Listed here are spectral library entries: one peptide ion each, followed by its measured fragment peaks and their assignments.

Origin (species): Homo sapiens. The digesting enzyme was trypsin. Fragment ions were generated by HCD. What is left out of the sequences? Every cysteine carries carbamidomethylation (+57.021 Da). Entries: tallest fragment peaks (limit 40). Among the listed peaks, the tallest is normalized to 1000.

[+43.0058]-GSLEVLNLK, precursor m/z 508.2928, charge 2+
715.4359; 561 y6 / 697.4244; 140 y6-H2O / 586.3926; 490 y5 / 489.2719; 100 / 487.3242; 423 y4 / 456.2455; 155 int EVLN / 430.1932; 118 b4 / 374.2401; 472 y3 / 357.2134; 262 y3-NH3 / 342.2026; 131 int LEV
327.2030; 263 int VLN / 324.1922; 83 int LEV-H2O / 315.1705; 149 / 301.1511; 190 b3 / 283.1402; 248 b3-H2O / 273.1555; 83 a3 / 260.1971; 312 y2 / 255.1454; 311 / 248.1605; 325 / 243.1342; 192 int LE
240.1344; 114 / 232.1333; 128 / 230.1500; 130 / 229.1184; 187 int EV / 228.1343; 408 int LN / 215.1390; 111 int LE-CO / 213.1599; 114 int VL / 212.1393; 307 / 201.1234; 242 int SL / 200.1393; 169 int LN-CO
188.0667; 243 b2 / 183.1129; 113 int SL-H2O / 173.1285; 298 int SL-CO / 160.0717; 134 a2 / 155.1180; 103 / 147.1128; 1000 y1 / 130.0863; 512 y1-NH3 / 129.1023; 805 y1-H2O / 120.0809; 172 / 101.0347; 115 b1
Confidence in the match: confident

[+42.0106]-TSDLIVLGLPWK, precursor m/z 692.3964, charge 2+
1153.6932; 209 y10 / 1038.6798; 117 y9 / 925.5867; 422 y8 / 865.4520; 58 / 841.4734; 56 b8 / 812.5033; 685 y7 / 732.3296; 83 / 713.4327; 439 y6 / 671.3680; 63 b6 / 600.3493; 290 y5
572.2914; 225 b5 / 563.2870; 54 / 543.3301; 78 y4 / 496.3515; 93 / 474.3340; 52 / 459.2079; 479 b4 / 441.1971; 55 b4-H2O / 431.2167; 98 a4 / 430.2448; 1000 y3 / 428.9827; 53
412.2383; 61 / 346.1240; 985 b3 / 333.1920; 112 y2 / 328.1134; 348 b3-H2O / 310.1052; 99 / 284.1392; 162 int PW / 256.1439; 98 int PW-CO / 231.0986; 147 b2 / 228.8509; 52 / 223.5921; 55
213.0874; 152 b2-H2O / 203.1029; 156 a2 / 199.1806; 88 / 195.0765; 59 / 159.7807; 52 / 159.0917; 58 immonium W / 147.1129; 125 y1 / 129.1016; 103 y1-H2O / 120.0807; 185 / 116.0704; 119 a1
Confidence in the match: confident